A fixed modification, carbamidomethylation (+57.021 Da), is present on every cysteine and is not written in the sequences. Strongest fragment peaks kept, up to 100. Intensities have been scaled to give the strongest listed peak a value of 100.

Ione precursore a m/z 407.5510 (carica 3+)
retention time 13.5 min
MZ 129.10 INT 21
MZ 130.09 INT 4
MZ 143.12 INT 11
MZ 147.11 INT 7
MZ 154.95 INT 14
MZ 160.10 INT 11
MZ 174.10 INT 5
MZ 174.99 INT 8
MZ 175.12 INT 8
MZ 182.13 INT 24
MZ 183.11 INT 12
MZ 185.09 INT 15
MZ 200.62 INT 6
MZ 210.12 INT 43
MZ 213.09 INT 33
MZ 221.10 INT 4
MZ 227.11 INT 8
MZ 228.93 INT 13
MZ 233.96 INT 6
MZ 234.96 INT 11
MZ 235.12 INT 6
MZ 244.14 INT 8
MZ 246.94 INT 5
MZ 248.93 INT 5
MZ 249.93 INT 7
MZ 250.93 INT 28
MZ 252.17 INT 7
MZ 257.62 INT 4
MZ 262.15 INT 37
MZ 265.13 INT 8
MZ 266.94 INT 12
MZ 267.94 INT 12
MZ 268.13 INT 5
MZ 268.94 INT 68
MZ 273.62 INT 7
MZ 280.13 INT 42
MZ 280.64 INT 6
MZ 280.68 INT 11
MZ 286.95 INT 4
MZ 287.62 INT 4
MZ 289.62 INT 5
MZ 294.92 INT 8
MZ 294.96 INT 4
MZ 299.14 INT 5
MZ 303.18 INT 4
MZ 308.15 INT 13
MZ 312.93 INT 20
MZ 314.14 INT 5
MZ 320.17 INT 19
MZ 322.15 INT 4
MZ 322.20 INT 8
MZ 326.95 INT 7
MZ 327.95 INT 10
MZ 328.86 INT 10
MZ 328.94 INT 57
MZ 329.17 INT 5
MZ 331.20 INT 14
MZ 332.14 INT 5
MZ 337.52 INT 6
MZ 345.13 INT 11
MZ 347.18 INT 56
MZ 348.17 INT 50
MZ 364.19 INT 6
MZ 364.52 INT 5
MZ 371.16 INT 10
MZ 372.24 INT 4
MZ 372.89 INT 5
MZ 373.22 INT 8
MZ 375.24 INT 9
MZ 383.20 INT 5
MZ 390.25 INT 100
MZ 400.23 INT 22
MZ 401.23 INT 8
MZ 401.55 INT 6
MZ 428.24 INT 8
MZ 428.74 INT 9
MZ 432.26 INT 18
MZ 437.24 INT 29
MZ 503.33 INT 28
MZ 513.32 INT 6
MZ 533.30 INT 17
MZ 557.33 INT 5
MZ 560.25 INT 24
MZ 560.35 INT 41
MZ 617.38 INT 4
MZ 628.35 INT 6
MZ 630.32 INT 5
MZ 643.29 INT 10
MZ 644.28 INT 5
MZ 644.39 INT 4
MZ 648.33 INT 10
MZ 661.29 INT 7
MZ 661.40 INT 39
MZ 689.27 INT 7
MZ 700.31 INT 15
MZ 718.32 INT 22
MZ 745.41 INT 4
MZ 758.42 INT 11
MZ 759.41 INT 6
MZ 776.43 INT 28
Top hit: [-17.0265]-QVHPDTGISRK
ID confidence: very strong
Runners-up: none found
PTMs: cyclisation to pyroglutamate on the N-terminus
Chemical formula: C52H85N17O17
Calculated monoisotopic mass: 1219.6309 Da
Matched intensity: 38%
Bonds covered: 7 of 10
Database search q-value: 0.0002
Order not shown by the fragments: Q1-H3, S9-R10
Fragment annotation:
* 147.11 = y1
* 390.25 = y3
* 503.33 = y4
* 252.17 = y4++
* 560.35 = y5
* 280.68 = y5++
* 661.40 = y6
* 331.20 = y6++
* 776.43 = y7
* 437.24 = y8++
* 348.17 = b3
* 560.25 = b5
* 661.29 = b6
* 718.32 = b7
* 129.10 = y1-H2O
* 130.09 = y1-NH3
* 372.24 = y3-H2O
* 373.22 = y3-NH3
* 322.20 = y6-H2O++
* 758.42 = y7-H2O
* 428.24 = y8-H2O++
* 643.29 = b6-H2O
* 700.31 = b7-H2O
* 183.11 = a2
* 320.17 = a3
* 401.55 = parent-H2O+++
* 314.14 = int PDT
* 371.16 = int PDTG

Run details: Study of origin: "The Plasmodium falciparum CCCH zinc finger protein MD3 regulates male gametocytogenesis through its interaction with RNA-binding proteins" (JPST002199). The study asks how the CCCH zinc finger protein MD3 controls male gametocyte development in Plasmodium falciparum. Proximity labelling (BioID) of MD3 in gametocytes, followed by mass spectrometry of the biotinylated proteins, was used to map its interaction network. Sample details: organism: Plasmodium falciparum. Protein cleavage by trypsin. Fragmentation: HCD.